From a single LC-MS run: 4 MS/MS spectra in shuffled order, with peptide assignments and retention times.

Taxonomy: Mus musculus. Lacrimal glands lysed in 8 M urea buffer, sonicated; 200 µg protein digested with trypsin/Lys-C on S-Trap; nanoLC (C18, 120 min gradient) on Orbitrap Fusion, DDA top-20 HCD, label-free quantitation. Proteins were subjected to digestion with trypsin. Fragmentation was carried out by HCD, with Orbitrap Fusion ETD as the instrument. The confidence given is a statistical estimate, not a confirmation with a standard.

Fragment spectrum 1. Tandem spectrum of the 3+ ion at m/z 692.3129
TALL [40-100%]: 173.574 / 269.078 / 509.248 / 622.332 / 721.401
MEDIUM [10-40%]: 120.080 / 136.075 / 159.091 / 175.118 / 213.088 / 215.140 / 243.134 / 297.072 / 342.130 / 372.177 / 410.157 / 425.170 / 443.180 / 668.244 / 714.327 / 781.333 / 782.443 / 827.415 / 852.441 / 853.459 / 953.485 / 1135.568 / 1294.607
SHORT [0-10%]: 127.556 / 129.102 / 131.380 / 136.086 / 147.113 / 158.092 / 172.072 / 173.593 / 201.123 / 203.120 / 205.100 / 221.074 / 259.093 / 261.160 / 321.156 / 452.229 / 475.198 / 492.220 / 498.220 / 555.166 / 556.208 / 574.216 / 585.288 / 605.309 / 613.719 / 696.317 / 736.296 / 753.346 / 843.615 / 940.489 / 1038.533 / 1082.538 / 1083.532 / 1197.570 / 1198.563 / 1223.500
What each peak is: imm F (120.080), imm Y (136.075), y1-NH3 (158.092), int. GN (172.072), y1 (175.118), int. PD (213.088), int. IE-CO (215.140), int. IE (243.134), int. EE (259.093), int. FI (261.160), a2 (269.078), b2 (297.072), y2-NH3 (321.156), int. PDE (342.130), int. IEE (372.177), b3 (410.157), int. PDET (443.180), y3 (452.229), y4-NH3 (492.220), y4 (509.248), int. PDETM (574.216), y5-NH3 (605.309), y5 (622.332), b5 (668.244), y6 (721.401), b6 (781.333), y7 (852.441), y8 (953.485), y9 (1082.538), y10 (1197.570), y10 iso1 (1198.563), b10 (1223.500), y11 (1294.607)
Likeliest peptide: C(mmts)FIEEIPDETMVIGNYR, probability 99%
RT: 85.9 min

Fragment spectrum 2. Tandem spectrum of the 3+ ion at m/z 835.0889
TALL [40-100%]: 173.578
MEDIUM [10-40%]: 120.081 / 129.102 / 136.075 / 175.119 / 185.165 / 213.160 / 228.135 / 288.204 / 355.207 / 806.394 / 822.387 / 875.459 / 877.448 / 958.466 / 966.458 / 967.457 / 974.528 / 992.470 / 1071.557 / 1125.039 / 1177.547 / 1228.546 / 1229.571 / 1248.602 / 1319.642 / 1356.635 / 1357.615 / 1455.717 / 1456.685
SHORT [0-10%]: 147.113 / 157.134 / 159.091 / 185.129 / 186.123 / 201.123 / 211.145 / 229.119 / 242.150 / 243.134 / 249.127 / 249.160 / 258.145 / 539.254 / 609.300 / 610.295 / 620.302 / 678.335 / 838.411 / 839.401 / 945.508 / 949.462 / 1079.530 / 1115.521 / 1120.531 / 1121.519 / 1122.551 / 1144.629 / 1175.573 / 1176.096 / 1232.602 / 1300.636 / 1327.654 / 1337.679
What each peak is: y1 (175.119), int. LAG (242.150), y2 (288.204), y5 (678.335), y6 (806.394), y15-NH3²⁺ (822.387), y7 (877.448), b10 (958.466), y8 (992.470), b11 (1071.557), y9 (1120.531), y10 (1177.547), y11 (1248.602), y12 (1319.642)
Likeliest peptide: ATMNLALAGDILAAGQDAQC(mmts)QLLR, probability 99%
RT: 100.1 min

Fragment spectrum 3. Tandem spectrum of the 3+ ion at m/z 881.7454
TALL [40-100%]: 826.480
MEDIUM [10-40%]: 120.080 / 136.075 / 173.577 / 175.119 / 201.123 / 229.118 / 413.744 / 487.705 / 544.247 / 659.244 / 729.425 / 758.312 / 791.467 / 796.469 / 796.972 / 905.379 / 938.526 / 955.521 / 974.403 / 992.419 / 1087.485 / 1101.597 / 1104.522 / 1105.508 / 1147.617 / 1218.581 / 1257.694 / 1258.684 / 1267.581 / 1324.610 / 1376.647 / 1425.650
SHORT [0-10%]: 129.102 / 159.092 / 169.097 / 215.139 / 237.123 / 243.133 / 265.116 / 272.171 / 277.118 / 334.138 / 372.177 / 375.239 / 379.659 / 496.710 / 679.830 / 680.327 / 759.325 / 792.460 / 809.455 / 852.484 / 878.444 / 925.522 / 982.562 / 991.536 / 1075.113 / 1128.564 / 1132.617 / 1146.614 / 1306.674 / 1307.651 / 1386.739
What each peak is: imm F (120.080), imm Y (136.075), y1 (175.119), int. SL (201.123), int. LT (215.139), y3 (375.239), b7²⁺ (379.659), y8²⁺ (413.744), b9-H2O²⁺ (487.705), b9²⁺ (496.710), b10-H2O²⁺ (544.247), b6 (659.244), b13-H2O²⁺ (679.830), b13-H2O²⁺ iso1 (680.327), y7 (729.425), b7 (758.312), y8-NH3 (809.455), y8 (826.480), b8 (905.379), y9 (955.521), b9-H2O (974.403), b9 (992.419), b10-H2O (1087.485), y10 (1104.522), b10 (1105.508), b11 (1218.581), y11 (1267.581), y12 (1324.610), b13 (1376.647), y13 (1425.650)
Likeliest peptide: HGGEDYVFSLLTGYC(mmts)EPPTGVSLR, probability 99%
RT: 96.9 min

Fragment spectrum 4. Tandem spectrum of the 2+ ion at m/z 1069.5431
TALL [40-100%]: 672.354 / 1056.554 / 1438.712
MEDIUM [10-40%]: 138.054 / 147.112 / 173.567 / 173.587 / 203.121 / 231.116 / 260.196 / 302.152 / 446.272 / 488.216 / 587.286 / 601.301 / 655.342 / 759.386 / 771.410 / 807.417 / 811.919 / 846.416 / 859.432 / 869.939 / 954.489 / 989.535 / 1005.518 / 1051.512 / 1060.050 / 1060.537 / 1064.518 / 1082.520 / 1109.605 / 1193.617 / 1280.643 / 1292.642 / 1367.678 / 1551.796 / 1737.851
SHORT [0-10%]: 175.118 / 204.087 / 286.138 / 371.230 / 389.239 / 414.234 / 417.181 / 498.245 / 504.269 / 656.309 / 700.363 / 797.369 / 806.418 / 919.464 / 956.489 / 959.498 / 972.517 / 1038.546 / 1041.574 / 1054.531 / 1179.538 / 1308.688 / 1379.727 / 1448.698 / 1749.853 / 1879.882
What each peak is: y1 (147.112), a2 (203.121), b2 (231.116), y2 (260.196), int. AVD (286.138), b3 (302.152), y3-H2O (371.230), y3 (389.239), int. MAVD (417.181), y4 (504.269), b6 (587.286), y6 (672.354), b7 (700.363), y7 (759.386), b8 (771.410), y16²⁺ (811.919), y8 (846.416), y19²⁺ (954.489), y9 (959.498), y10-H2O (1038.546), a11 (1054.531), y10 (1056.554), precursor-H2O²⁺ (1060.537), b11-H2O (1064.518), b11 (1082.520), y11 (1193.617), y12 (1280.643), y13 (1367.678), y14 (1438.712), b15-H2O (1448.698), y15 (1551.796), y17 (1737.851), b18 (1749.853)
Likeliest peptide: VMAVDALASSHPLSSPADEIK, probability 99%
RT: 59.1 min